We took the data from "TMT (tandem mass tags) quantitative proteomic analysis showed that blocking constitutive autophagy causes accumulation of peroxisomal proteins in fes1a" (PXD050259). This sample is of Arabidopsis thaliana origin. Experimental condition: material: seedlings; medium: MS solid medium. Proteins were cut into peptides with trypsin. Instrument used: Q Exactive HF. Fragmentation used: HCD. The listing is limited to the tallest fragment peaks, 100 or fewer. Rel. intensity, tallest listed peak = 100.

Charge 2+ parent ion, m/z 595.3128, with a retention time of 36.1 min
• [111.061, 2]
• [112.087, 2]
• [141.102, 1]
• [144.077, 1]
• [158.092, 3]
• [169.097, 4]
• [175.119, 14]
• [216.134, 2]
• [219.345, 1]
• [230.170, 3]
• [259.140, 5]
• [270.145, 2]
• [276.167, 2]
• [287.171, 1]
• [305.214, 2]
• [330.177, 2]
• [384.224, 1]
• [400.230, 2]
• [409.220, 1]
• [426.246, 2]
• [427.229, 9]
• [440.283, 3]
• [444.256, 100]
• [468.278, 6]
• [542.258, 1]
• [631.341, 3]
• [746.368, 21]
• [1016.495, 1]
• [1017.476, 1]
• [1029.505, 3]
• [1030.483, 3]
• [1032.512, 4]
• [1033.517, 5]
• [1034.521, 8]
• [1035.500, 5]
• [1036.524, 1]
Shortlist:
1. (+304.21)-YYDPATR [very strong, 98%]
Modifications: a TMTpro tag on the N-terminus
Theoretical neutral mass: 1188.6100 Da
Precursor mass error: +0.9 ppm
Intensity explained: 80%
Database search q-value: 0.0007
Marked peaks: 444.256 = y4, 746.368 = b3, 175.119 = y1, 427.229 = y4-NH3, 468.278 = b1, 259.140 = y2-NH3, 169.097 = int. PA, 440.283 = a1, 631.341 = b2, 158.092 = y1-NH3, 270.145 = int. PAT, 426.246 = y4-H2O, 330.177 = y3-NH3, 276.167 = y2, 305.214 = cleaved tag, 112.087 = immonium R-NH3, 542.258 = y5-NH3, 141.102 = int. PA-CO